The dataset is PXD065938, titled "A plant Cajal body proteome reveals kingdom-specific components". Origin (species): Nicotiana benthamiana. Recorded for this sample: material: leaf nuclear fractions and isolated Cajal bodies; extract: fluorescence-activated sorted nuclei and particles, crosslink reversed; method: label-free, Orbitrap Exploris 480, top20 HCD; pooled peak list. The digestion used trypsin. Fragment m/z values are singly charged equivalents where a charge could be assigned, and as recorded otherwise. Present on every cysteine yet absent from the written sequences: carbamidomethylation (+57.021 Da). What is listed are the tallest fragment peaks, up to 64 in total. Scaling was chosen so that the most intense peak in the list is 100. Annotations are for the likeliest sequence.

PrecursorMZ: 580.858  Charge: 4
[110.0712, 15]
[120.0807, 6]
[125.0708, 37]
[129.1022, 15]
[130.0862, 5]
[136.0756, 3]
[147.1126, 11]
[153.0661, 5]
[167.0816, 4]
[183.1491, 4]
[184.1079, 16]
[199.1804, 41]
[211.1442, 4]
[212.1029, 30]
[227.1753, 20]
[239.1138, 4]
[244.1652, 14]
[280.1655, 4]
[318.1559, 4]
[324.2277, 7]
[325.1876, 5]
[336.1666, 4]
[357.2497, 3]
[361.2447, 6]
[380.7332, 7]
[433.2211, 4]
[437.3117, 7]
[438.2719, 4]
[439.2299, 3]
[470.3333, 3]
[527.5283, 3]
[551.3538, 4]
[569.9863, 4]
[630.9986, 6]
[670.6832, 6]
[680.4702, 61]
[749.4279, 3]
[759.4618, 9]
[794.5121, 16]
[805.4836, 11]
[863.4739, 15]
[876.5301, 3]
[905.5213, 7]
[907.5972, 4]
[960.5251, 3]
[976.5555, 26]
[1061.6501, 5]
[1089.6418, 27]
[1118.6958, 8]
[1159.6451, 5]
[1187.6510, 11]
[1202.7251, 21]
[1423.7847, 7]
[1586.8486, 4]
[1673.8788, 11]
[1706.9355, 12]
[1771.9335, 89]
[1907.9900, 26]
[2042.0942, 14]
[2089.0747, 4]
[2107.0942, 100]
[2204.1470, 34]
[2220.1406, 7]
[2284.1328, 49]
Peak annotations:
147.1126: y1 +K
244.1652: y2 +P
357.2497: y3 +L
470.3333: y4 +L
680.4702: y6 +PI
794.5121: y7 +N
907.5972: y8 +I
1118.6958: y10 +PN
227.1753: b2 +LL
876.5301: b9
1089.6418: b12 +GGV
1202.7251: b13 +L
129.1022: y1-H2O
130.0862: y1-NH3
199.1804: a2
1061.6501: a12
324.2277: PIL internal
325.1876: LPN internal
437.3117: PILL internal
438.2719: LPNI internal
439.2299: PNIN internal
110.0712: immonium H
Putative IDs:
- LLAGVTIAHGGVLPNINPILLPK (0.98)
PTMs: none
Elemental formula: C109H186N28O27
Monoisotopic mass: 2319.4042 Da
Intensity explained: 33%
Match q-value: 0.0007